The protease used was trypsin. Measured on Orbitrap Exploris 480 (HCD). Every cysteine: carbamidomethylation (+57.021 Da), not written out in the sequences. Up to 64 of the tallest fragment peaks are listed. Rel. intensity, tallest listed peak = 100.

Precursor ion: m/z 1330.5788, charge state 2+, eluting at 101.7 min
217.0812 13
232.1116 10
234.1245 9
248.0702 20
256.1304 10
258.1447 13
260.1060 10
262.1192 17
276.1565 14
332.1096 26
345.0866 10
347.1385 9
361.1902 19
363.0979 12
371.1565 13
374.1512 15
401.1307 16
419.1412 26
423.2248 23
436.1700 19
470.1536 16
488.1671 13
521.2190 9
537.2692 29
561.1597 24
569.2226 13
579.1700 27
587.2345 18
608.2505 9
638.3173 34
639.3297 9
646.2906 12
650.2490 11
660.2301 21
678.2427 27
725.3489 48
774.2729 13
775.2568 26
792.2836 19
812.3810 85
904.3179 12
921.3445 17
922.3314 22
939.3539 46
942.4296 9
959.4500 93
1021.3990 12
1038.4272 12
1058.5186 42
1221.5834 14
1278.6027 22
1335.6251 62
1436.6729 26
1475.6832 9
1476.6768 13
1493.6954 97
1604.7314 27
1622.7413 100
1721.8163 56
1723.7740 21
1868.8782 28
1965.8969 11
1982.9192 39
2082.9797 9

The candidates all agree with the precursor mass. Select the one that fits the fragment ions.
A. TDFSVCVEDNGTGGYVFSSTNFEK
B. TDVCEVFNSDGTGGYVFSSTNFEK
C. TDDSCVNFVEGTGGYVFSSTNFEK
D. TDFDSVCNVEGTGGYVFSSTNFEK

The answer is C. Count the b and y ions that match: 14 for A, 14 for B, 25 for C and 18 for D.

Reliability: 99%
Assigned peaks:
* 217.0812 = b2
* 232.1116 = internal CV-CO
* 234.1245 = internal NF-CO
* 248.0702 = internal SC
* 258.1447 = y2-H2O
* 260.1060 = internal CV
* 262.1192 = internal NF
* 276.1565 = y2
* 332.1096 = b3
* 345.0866 = internal DSC-H2O
* 347.1385 = internal SCV
* 361.1902 = internal VNF
* 363.0979 = internal DSC
* 374.1512 = internal CVN
* 401.1307 = b4-H2O
* 419.1412 = b4
* 423.2248 = y3
* 521.2190 = internal CVNF
* 537.2692 = y4
* 561.1597 = b5-H2O
* 579.1700 = b5
* 638.3173 = y5
* 650.2490 = a6
* 660.2301 = b6-H2O
* 678.2427 = b6
* 725.3489 = y6
* 774.2729 = b7-H2O
* 775.2568 = b7-NH3
* 792.2836 = b7
* 812.3810 = y7
* 921.3445 = b8-H2O
* 922.3314 = b8-NH3
* 939.3539 = b8
* 942.4296 = y8-NH3
* 959.4500 = y8
* 1021.3990 = b9-NH3
* 1038.4272 = b9
* 1058.5186 = y9
* 1221.5834 = y10
* 1278.6027 = y11
* 1335.6251 = y12
* 1436.6729 = y13
* 1475.6832 = y14-H2O
* 1476.6768 = y14-NH3
* 1493.6954 = y14
* 1604.7314 = y15-H2O
* 1622.7413 = y15
* 1721.8163 = y16
* 1868.8782 = y17
* 1965.8969 = y18-NH3
* 1982.9192 = y18